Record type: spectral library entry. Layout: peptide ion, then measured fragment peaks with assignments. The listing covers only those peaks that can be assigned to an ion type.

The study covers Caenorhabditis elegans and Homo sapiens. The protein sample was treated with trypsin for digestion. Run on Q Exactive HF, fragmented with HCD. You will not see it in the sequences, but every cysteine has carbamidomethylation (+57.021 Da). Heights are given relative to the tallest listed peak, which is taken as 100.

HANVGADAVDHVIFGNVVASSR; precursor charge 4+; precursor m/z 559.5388
158.093 7 "y1-NH3"
171.113 7 "AV internal"
172.072 3 "GN internal"
175.119 16 "y1"
177.103 3 "FG-CO internal"
181.110 7 "a2"
205.097 5 "FG internal"
209.104 21 "b2"
225.099 3 "DH-CO internal"
245.124 7 "y2-NH3"
251.140 3 "y5-H2O(2+)"
253.094 3 "DH internal"
260.149 4 "y5(2+)"
261.159 4 "IF internal"
305.136 7 "b3-H2O"
318.182 4 "IFG internal"
323.147 5 "b3"
332.157 5 "y3-NH3"
349.183 20 "y3"
352.162 5 "VDH internal"
402.209 8 "y4-H2O"
403.199 5 "y4-NH3"
420.220 100 "y4"
422.218 11 "b4"
479.238 3 "b5"
519.289 56 "y5"
535.244 5 "b11-H2O(2+)"
544.249 56 "b11(2+)"
593.783 46 "b12(2+)"
618.359 4 "y6"
641.319 3 "b13-H2O(2+)"
650.325 27 "b13(2+)"
665.303 5 "b7"
723.861 9 "b14(2+)"
736.341 3 "b8"
752.372 8 "b15(2+)"
809.394 15 "b16(2+)"
835.416 4 "b9"
950.433 15 "b10"
1087.497 3 "b11"
Posterior probability: 99%